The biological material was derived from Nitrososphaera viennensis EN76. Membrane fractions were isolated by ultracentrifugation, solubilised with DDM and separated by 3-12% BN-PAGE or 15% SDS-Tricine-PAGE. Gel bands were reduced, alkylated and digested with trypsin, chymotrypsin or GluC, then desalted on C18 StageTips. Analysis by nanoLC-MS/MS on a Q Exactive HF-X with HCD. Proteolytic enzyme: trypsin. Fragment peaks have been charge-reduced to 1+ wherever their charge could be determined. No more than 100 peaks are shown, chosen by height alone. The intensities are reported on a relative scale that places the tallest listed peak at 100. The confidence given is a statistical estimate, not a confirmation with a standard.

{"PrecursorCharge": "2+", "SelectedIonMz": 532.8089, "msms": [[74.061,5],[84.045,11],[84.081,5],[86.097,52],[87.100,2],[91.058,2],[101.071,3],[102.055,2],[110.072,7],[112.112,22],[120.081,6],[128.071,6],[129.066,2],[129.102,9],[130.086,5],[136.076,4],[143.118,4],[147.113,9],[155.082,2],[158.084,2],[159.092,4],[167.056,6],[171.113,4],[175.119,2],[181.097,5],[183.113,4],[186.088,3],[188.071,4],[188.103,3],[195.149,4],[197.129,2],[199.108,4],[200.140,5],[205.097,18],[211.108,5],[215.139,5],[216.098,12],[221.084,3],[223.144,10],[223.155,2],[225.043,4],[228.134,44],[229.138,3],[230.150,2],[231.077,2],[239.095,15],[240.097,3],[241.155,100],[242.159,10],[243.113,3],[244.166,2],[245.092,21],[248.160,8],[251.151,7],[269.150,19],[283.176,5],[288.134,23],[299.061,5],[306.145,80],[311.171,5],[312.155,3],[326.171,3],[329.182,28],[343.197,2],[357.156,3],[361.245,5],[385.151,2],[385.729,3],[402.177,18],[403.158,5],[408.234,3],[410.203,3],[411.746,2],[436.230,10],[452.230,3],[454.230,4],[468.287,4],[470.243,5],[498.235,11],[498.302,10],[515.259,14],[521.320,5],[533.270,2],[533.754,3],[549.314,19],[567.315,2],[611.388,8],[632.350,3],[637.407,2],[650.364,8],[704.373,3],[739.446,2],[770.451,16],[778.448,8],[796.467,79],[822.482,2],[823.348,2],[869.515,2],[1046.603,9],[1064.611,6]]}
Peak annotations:
ion	m/z
immonium T	74.061
immonium E-18	84.045
immonium K-17	84.081
immonium L/I	86.097
immonium L/I 13C	87.100
immonium Q	101.071
immonium E	102.055
immonium H	110.072
a1	128.071
y1-18	129.102
y1-17	130.086
y1	147.113
y2-18	230.150
a2	241.155
a2 13C	242.159
y2	248.160
b2	269.150
b3	326.171
y3	361.245
int GQLH	436.230
b4	454.230
y4	498.302
b5	567.315
y5	611.388
b6	704.373
y6	739.446
y7	796.467
precursor	1064.611
Peptide: [+26.0157]-EIGQLHLTK (medium, 75%); alternatively something unlisted (very low, 25%)